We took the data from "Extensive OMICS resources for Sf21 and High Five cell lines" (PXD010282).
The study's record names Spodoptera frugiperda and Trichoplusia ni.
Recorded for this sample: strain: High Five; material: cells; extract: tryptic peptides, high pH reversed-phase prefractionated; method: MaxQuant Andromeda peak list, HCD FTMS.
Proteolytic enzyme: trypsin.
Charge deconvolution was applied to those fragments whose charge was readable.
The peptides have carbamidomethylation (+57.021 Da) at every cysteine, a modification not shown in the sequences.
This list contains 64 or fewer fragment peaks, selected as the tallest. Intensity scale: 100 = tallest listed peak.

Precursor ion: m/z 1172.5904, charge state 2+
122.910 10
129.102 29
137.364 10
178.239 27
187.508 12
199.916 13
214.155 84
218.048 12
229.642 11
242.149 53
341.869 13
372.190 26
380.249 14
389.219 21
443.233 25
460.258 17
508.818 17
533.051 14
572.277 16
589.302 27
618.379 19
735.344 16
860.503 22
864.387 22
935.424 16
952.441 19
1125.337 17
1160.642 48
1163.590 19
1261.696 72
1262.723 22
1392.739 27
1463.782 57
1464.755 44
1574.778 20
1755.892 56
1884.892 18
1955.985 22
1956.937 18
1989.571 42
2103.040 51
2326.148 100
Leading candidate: QIFAEYEAMTGKDIEETIKK - very high
Chemical formula: C104H166N24O35S; Precursor error: -0.2 ppm; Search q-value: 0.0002; From protein: Annexin (LOC113499683, A0A7E5W5V9); Precursor neutral mass: 2343.166 Da
Ions assigned:
a2: 214.155
y11: 1261.696
y13: 1463.782
y15: 1755.892
b2: 242.149
y18: 2103.040
y10: 1160.642
y1-H2O: 129.102
y12: 1392.739
b5: 589.302
b3-NH3: 372.190
b4-NH3: 443.233
y17: 1955.985
y7: 860.503
b7-NH3: 864.387
b3: 389.219
y14-H2O: 1574.778
precursor-H2O(2+): 1163.590
b8: 952.441
y5: 618.379
y16: 1884.892
b4: 460.258
b5-NH3: 572.277
b8-NH3: 935.424
b6-NH3: 735.344